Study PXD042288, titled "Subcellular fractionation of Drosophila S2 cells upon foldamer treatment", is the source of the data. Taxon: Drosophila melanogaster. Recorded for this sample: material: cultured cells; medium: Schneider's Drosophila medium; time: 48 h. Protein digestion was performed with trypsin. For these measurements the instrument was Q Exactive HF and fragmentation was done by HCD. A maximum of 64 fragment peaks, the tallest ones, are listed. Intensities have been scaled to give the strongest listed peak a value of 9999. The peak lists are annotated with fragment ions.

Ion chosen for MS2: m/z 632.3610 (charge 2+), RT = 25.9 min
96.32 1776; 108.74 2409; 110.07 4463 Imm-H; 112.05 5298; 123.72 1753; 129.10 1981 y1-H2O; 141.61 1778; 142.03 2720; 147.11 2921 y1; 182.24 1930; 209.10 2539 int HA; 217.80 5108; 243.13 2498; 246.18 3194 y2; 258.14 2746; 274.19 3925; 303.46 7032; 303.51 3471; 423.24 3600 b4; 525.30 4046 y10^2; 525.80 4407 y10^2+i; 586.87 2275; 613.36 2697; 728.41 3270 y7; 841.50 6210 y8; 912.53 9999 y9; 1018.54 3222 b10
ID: ITHALGRPGDVK
Confidence: 0.99
Modifications: none
Chemical formula: C55H94N18O16
Matched intensity: 51%
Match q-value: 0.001
Species: Drosophila melanogaster
Order taken from the database: I1-T2, G6-D10